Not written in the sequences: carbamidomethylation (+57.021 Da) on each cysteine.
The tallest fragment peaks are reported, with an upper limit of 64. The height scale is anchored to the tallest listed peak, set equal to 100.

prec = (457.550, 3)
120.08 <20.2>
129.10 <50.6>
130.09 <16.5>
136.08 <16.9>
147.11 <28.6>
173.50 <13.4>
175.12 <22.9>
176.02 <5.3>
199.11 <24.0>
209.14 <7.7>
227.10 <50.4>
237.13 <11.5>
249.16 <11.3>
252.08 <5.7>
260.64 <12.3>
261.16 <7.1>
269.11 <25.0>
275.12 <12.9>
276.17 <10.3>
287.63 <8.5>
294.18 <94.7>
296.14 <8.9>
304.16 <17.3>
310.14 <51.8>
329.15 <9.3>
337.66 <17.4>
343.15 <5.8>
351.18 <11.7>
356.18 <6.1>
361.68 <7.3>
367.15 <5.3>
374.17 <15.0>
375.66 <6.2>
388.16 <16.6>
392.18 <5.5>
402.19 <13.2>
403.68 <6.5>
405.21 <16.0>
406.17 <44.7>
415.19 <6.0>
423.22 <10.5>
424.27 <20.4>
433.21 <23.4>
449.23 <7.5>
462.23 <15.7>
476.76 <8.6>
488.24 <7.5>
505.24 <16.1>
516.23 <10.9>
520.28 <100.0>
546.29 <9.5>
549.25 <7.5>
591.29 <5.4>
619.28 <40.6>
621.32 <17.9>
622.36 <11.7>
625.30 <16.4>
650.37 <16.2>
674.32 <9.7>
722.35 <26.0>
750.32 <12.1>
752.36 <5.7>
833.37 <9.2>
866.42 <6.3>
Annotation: y1 +K 147.11; y2 +F 294.18; y3 +E 423.22; y4 +P 520.28; y4^2 260.64; y5 +T 621.32; y6 +M 752.36; y7 +N 866.42; b2 +MH 269.11; b3 +H 406.17; b4 +V 505.24; b5 +N 619.28; b5^2 310.14; b6 +M 750.32; b6^2 375.66; y1-18 129.10; y1-17 130.09; y2-18 276.17; y3-18 405.21; b3-18 388.16; b6-17^2 367.15; internal-TP 199.11; internal-HV-28 209.14; internal-PE 227.10; internal-HV 237.13; internal-HH 275.12; internal-HVN 351.18; internal-PEF 374.17; internal-HHVN 488.24; immonium F 120.08
Interpretation: MHHVNMTPEFK (confidence 99%)
Elemental formula: C60H91N17O16S2 | Calculated monoisotopic mass: 1369.6271 Da | Intensity explained: 66% | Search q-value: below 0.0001 | Protein: Interferon-induced helicase C domain-containing protein 1 (Ifih1, Q8R5F7) | Protein positions: 926-936 | Taxon: Mus musculus | Precursor neutral mass: 1369.628 Da | Order not shown by the fragments: M1-H2

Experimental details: Sample origin: Mus musculus. Proteolysis was carried out with trypsin. Spectra were recorded on Orbitrap Fusion Lumos using HCD fragmentation.